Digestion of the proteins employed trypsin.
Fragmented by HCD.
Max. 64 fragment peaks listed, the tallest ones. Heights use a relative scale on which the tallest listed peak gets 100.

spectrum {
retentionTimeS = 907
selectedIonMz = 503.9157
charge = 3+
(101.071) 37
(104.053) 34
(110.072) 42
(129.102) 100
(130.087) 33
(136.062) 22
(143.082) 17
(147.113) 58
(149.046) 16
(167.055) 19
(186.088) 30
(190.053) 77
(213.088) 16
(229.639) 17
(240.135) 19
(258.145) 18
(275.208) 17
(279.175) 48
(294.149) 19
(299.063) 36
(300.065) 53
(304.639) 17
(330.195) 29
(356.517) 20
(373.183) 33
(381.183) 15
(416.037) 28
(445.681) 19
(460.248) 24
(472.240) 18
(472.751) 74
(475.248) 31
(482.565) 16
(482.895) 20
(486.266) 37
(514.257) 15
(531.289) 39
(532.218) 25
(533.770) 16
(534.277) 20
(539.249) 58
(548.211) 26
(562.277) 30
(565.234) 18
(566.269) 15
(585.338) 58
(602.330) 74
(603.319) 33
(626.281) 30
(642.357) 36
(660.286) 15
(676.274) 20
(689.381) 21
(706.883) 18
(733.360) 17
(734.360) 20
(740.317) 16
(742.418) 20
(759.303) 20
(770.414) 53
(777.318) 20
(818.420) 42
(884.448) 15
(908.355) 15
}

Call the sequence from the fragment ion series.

The precursor has m/z 503.9157 and charge 3+, which gives a neutral mass of 1508.725 Da.

From a start of water plus a proton (19.018), the y ions read from the C-terminal end:
y1 147.113: +128.095 = K
y2 294.149: +147.036 = M(+15.99)
y3 381.183: +87.034 = S
y5 539.249: +158.066 = tentatively A + S, or G + T, order unknown
y6 626.281: +87.032 = S
y7 740.317: +114.036 = N
MH+ minus the last y ion: 769.42 = a gap of unknown composition

b series (read from the N-terminus; start 1.007, a proton):
b 373.183: +372.176 = a gap consistent with W + W
b 486.266: +113.083 = L/I
b 585.338: +99.072 = V
b 642.357: +57.019 = G
b 770.414: +128.057 = Q

These singly charged ions give only part of the sequence: {372.176}LVGQNS{158.066}SM[Oxidation]K. L = Leu or Ile.

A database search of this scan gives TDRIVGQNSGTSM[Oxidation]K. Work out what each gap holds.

372.176: TDR, 372.176 by calculation
158.066: GT, 158.069 by calculation
Total: 1508.725 Da calculated, 1508.725 Da from the precursor.

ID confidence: 99%
Ions assigned:
- immonium Q, 101.071
- immonium M, 104.053
- y1-H2O, 129.102
- y1-NH3, 130.087
- y1, 147.113
- y2, 294.149
- y6-H2O++, 304.639
- b3, 373.183
- y3, 381.183
- y5-CH4SO, 475.248
- b4, 486.266
- y5, 539.249
- b5, 585.338
- y6, 626.281
- b6, 642.357
- y7, 740.317
- a7, 742.418
- b7, 770.414
Likely interfering peptide: REM[Oxidation]DQTMAANAQK, charge 3, m/z 503.90; its peaks: y4 460.248, y5 531.289, b4 548.211, y6 602.330, b5 676.274, y7 733.360, b6 777.318, b7 908.355